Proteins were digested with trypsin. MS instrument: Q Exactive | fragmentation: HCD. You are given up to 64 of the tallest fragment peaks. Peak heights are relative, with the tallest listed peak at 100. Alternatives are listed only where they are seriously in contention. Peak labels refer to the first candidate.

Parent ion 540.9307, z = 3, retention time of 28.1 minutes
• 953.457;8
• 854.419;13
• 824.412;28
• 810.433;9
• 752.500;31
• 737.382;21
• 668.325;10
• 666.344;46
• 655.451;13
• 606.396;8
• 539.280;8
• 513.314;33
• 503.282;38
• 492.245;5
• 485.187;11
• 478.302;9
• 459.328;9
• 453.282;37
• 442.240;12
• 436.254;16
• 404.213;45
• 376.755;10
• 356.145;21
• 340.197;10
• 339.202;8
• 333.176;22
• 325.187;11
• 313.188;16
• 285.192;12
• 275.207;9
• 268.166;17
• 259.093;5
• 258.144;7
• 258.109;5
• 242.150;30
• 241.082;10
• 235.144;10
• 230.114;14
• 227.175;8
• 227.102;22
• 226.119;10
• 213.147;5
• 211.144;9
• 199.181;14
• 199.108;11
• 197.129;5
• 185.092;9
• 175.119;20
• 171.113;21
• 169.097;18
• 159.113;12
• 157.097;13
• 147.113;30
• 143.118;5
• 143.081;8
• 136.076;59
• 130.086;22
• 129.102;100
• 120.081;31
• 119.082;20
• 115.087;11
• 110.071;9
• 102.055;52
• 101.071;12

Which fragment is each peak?
147.113 y1 +K | 333.176 y3 +GE | 404.213 y4 +A | 503.282 y5 +V | 666.344 y6 +Y | 737.382 y7 +A | 824.412 y8 +S | 953.457 y9 +E | 171.113 b2 +LG | 242.150 b3 +A | 313.188 b4 +A | 539.280 b6 +PE | 668.325 b7 +E | 129.102 y1-H2O | 130.086 y1-NH3 | 258.144 y2-H2O | 143.118 a2 | 285.192 a4 | 258.109 int(AGE) | 356.145 int(PEE) | 485.187 int(PEEE) | 102.055 imm. E | 136.076 imm. Y

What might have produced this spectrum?
LGAAPEEESAYVAGEK
Posterior probability: 0.99

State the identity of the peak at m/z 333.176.
m/z: 333.176 | Ion: y3 | Description: the last 3 residues (GEK), charge 1+

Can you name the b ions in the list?
b2, b3, b4, b6 and b7.

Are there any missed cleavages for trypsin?
Missed cleavages: none.

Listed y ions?
y1, y3, y4, y5, y6, y7, y8 and y9.